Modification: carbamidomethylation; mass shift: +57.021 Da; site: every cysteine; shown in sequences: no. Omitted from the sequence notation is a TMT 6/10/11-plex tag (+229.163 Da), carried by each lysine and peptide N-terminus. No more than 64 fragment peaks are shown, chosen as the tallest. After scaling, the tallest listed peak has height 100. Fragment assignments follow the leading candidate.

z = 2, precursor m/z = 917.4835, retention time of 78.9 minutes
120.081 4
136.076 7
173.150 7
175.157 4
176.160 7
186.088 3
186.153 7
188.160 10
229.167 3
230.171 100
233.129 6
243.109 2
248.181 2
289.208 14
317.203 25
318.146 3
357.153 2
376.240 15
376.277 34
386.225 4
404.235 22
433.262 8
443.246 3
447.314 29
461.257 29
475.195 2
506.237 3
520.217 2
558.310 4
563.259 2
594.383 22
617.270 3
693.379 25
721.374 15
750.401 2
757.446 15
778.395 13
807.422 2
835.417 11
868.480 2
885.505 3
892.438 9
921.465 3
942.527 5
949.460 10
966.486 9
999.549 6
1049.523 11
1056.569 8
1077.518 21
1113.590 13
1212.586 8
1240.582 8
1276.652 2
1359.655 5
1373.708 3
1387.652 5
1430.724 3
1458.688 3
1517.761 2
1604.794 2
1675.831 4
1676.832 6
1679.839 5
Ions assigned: y1 +K (376.277); y2 +A (447.314); y3 +F (594.383); y4 +Y (757.446); y5 +Q (885.505); y6 +G (942.527); y7 +G (999.549); y8 +G (1056.569); y9 +G (1113.590); y10 +Y (1276.652); y11 +P (1373.708); y12 +G (1430.724); y13 +S (1517.761); b1 +S (317.203); b2 +S (404.235); b3 +G (461.257); b4 +P (558.310); b5 +Y (721.374); b6 +G (778.395); b7 +G (835.417); b8 +G (892.438); b9 +G (949.460); b10 +Q (1077.518); b11 +Y (1240.582); b12 +F (1387.652); b13 +A (1458.688); y5-NH3 (868.480); b2-H2O (386.225); b3-H2O (443.246); a1 (289.208); a2 (376.240); a3 (433.262); a5 (693.379); a6 (750.401); a7 (807.422); a9 (921.465); a10 (1049.523); a11 (1212.586); a12 (1359.655); int(GQ) (186.088); int(GGQ) (243.109); int(GPY) (318.146); F immonium (120.081); Y immonium (136.076); tag ion (230.171)
Proposed peptide: SSGPYGGGGQYFAK
Match probability: 0.99
Runners-up: none found
Molecular formula: C78[13C]8H126N18[15N]2O24
Monoisotopic mass: 1832.9463 Da
Intensity explained: 86%
Bond coverage: 13 of 13
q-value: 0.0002
Organism: Mus musculus
Precursor neutral mass: 1832.952 Da

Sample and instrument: The origin of the sample is Mus musculus. The sample was digested using trypsin. Acquisition instrument: Orbitrap Fusion Lumos.